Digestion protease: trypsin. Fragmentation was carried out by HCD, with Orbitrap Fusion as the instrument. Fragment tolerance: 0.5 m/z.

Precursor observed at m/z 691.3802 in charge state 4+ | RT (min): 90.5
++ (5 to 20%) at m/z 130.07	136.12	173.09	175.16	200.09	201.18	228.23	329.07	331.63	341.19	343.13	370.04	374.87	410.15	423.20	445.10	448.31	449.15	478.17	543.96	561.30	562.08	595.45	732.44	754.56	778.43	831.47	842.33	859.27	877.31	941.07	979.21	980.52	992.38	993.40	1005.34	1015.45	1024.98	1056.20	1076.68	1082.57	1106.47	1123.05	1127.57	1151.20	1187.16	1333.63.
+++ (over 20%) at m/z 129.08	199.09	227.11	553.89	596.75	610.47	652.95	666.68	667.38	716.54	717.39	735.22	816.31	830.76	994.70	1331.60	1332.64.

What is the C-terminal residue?
Arginine [R].

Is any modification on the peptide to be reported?
Nope.

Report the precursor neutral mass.
Applying (m/z − 1.00728) × 4 yields 2761.492 Da.

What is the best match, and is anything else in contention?
RVRPGGDTGPIILVPELCNLTGLTDR 99%

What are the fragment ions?
mz,ion
175.16,y1
561.30,y5
331.63,y6²⁺
992.38,y9
1331.60,y12
1127.57,y22²⁺
1106.47,b11
553.89,b11²⁺
610.47,b12²⁺
667.38,b13²⁺
716.54,b14²⁺
478.17,b14³⁺
994.70,b19²⁺
1187.16,b23²⁺
129.08,a1
445.10,b13³⁺ or y8²⁺

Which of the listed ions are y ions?
y1, y5, y6, y9, y12 and y22.

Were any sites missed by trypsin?
1 altogether: after R1.

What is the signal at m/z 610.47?
m/z 610.47 is b12²⁺: the first 12 residues (RVRPGGDTGPII), charge 2+.

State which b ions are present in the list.
b11, b12, b13, b14, b19 and b23.